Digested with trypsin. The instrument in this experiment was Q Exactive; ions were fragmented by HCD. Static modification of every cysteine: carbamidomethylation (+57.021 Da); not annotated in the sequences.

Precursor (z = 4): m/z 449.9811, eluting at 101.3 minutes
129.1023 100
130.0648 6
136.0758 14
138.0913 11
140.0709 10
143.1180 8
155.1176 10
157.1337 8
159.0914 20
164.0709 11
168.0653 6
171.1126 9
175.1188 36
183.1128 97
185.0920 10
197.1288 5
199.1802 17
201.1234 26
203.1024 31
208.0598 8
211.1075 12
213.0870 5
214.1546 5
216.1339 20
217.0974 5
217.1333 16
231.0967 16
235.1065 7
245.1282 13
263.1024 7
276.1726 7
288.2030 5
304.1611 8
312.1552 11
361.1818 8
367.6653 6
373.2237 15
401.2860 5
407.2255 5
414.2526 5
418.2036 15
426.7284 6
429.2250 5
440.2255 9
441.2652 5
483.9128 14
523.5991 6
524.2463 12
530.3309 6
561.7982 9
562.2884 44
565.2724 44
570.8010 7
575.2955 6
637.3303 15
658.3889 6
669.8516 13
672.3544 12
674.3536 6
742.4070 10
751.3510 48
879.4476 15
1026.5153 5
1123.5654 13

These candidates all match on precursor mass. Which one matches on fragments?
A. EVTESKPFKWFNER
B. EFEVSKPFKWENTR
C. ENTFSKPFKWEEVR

EVTESKPFKWFNER, option A.

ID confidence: very strong, 99%
Explained peaks: 751.35 [y(5)], 565.27 [y(4)], 562.29 [y(8) 2+], 175.12 [y(1)], 201.12 [a(2)], 159.09 [imm(W)], 418.20 [y(3)], 373.22 [internal KPF], 879.45 [y(6)], 1123.57 [y(8)], 669.85 [y(10) 2+], 211.11 [b(2)-H2O], 312.16 [b(3)-H2O], 440.23 [y(6) 2+], 304.16 [y(2)], 367.67 [y(5)-NH3 2+], 523.60 [y(12) 3+], 1026.52 [y(7)]